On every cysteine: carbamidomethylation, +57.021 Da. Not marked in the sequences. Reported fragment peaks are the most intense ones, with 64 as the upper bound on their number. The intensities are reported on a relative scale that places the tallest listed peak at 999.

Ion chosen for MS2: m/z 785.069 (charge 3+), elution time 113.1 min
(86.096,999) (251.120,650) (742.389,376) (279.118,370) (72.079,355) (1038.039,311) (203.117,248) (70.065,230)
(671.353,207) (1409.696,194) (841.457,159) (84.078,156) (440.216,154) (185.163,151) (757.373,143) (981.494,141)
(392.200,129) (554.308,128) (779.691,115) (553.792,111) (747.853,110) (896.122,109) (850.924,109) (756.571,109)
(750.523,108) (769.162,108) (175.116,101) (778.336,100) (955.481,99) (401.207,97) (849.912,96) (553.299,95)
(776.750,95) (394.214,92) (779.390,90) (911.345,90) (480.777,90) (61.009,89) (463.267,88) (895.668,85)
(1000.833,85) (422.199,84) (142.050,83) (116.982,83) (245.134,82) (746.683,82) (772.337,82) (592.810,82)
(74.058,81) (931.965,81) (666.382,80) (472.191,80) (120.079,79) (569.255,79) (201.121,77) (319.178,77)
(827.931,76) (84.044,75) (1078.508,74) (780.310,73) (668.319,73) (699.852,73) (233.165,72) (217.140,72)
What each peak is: y1 at 175.116, y5 at 671.353, y6 at 742.389, y7 at 841.457, y8 at 955.481, y12 at 1409.696, y16²⁺ at 931.965, y17²⁺ at 981.494, y18²⁺ at 1038.039, b2 at 279.118, b3 at 392.200, b12²⁺ at 699.852, a2 at 251.120, precursor-NH3³⁺ at 779.390, internal VD[Dehydrated]DK at 440.216, internal PELDN at 569.255, internal PELDNV at 668.319, imm P at 70.065, imm V at 72.079, imm E-H2O at 84.044, imm L/I at 86.096, imm F at 120.079
Peptide matches:
#1 FMLVD[Dehydrated]DKLPELDNVASYVFR (confidence 0.20)
#2 FMLVDD[Dehydrated]KLPELDNVASYVFR (confidence 0.20)
Same sequence; the site is what is uncertain.

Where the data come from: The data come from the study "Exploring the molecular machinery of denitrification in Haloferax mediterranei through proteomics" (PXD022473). Species of origin: Haloferax mediterranei ATCC 33500. Experimental condition: strain: R-4 (ATCC 33500); material: membrane fraction (detergent micelles); genotype: wild type; treatment: anaerobic with 50 mM nitrate (denitrifying); time: 6 days anaerobic incubation; medium: 20% salt water with 0.5% yeast extract; extract: Triton X-100 solubilised membrane proteins; method: reversed-phase peptide LC, positive ESI QTOF, Auto MS/MS. Peptides were generated by digestion with trypsin. Peptide fragmentation: CID.